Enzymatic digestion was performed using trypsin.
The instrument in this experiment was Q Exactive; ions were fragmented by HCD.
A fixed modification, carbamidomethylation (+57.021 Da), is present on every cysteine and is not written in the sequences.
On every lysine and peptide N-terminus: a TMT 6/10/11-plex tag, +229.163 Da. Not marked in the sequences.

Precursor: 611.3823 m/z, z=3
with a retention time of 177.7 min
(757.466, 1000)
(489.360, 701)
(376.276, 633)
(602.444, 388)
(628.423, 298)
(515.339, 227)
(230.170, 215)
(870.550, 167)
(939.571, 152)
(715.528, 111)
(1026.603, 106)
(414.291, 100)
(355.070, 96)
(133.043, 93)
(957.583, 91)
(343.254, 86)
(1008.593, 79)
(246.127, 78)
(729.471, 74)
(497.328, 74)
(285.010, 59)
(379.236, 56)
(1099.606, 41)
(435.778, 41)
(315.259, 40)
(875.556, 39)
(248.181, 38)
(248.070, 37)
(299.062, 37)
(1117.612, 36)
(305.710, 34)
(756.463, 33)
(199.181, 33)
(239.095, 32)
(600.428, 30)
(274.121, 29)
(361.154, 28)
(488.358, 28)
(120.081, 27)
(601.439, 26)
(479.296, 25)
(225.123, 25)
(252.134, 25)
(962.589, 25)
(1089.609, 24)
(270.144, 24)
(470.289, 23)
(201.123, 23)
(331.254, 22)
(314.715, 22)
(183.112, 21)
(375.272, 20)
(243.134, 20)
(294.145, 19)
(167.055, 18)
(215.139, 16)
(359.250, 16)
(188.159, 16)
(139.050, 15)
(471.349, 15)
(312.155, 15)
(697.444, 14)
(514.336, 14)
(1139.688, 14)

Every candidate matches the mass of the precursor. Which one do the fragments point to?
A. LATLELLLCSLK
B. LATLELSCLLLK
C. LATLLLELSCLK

Answer: B (LATLELSCLLLK).

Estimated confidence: 0.99
Assignments:
376.276	y1
489.360	y2
602.444	y3
715.528	y4
875.556	y5
962.589	y6
343.254	b1
414.291	b2
515.339	b3
628.423	b4
757.466	b5
870.550	b6
957.583	b7
1117.612	b8
359.250	y1-NH3
471.349	y2-H2O
497.328	b3-H2O
939.571	b7-H2O
1099.606	b8-H2O
315.259	a1
600.428	a4
729.471	a5
183.112	LS-H2O internal
201.123	LS internal
215.139	TL internal
225.123	LE-H2O internal
243.134	LE internal
246.127	CL-CO internal
248.070	SC internal
274.121	CL internal
361.154	LSC internal
133.043	immonium C(cam)
230.170	whole tag